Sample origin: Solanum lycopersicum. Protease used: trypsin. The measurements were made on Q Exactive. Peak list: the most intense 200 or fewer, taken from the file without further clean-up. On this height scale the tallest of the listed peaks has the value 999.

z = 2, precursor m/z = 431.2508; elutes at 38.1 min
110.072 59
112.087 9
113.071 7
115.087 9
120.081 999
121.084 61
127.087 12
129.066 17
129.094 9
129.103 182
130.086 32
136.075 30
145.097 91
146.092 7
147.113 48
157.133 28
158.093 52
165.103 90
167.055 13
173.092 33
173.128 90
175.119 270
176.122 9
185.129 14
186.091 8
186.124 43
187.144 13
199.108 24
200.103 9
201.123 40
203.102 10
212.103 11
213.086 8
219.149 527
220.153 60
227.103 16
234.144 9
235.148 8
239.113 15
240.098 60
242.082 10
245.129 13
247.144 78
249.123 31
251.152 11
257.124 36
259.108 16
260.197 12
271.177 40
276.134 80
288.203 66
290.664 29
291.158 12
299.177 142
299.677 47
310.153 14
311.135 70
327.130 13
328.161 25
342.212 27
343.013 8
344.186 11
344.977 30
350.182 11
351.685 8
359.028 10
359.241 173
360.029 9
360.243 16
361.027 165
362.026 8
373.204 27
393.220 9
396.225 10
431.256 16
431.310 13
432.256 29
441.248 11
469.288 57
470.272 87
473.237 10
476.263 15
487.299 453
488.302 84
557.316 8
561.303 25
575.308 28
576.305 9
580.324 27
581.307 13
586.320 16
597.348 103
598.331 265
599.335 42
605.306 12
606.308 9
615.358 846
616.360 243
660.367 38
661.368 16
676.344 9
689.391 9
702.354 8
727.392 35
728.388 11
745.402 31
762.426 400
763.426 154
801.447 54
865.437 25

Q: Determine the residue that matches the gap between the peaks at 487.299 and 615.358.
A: The gap comes to 128.059. The residue that fits is glutamine (Q), residue mass 128.059.

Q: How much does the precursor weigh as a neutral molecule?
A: A neutral mass of 860.487 Da follows from (m/z − 1.00728) × 2.

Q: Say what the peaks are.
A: Imm-F at 120.08; y5 at 615.36; a2 at 219.15; y4 at 487.30; y6 at 762.43; y1 at 175.12; y5-NH3 at 598.33; y5 13C at 616.36; y3 at 359.24; y6 13C at 763.43; y4-NH3 at 470.27; y4 13C at 488.30; internal-FQ at 276.13; b2 at 247.14; y2 at 288.20; Imm-F 13C at 121.08; a2 13C at 220.15; y4-H2O at 469.29; y1-NH3 at 158.09; y5-NH3 13C at 599.34; y2-NH3 at 271.18; internal-QQ at 257.12; y6-NH3 at 745.40; internal-AL-CO at 157.13; y6-NH3²⁺ at 373.20; y3-NH3 at 342.21; internal-QQA at 328.16; y3 13C at 360.24; internal-AL at 185.13; internal-QQAL at 441.25; Imm-R-NH3 at 112.09; internal-QA at 200.10; y1 13C at 176.12

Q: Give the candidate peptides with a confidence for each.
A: VFQQALR
Estimated confidence: 0.99

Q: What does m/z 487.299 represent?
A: Peak m/z 487.299 -> y4: the last 4 residues (QALR), charge 1+.

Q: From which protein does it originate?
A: ATP synthase subunit b, chloroplastic (atpF, Q2MIB4), residues 144 to 150 (other genes whose proteins hold it: 1).

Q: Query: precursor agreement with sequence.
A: We calculate m/z 431.2507, so the error is +0.2 ppm.

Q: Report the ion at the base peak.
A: Assignment for m/z 120.081: Imm-F, i.e. the immonium ion of phenylalanine.